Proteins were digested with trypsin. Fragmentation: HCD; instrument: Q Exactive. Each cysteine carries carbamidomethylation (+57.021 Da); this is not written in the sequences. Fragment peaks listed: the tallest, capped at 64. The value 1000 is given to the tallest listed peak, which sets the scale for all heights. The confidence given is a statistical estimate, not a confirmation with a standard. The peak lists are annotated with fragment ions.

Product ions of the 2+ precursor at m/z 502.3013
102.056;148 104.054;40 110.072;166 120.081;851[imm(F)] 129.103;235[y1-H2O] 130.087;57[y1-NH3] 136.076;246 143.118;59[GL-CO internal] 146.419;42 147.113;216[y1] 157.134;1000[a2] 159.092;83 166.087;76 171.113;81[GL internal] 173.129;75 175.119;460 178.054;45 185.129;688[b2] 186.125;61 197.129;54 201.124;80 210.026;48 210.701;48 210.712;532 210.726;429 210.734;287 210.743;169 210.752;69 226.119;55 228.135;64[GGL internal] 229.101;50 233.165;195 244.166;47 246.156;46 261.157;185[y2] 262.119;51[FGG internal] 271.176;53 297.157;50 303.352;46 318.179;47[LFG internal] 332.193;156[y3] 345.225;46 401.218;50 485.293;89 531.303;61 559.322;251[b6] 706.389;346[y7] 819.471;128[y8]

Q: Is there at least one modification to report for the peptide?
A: The answer is no.

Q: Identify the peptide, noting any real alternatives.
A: AILFGGLANK
Est. probability: 0.99
Runners-up: none in contention

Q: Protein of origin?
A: Fibronectin type-III domain-containing protein (BOX15_Mlig022760g1, A0A267EGR8), residues 141 to 150 (other genes whose proteins hold it: 4).

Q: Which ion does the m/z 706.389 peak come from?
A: m/z 706.389 is y7: the last 7 residues (FGGLANK), charge 1+.

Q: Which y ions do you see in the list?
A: y1, y2, y3, y7 and y8.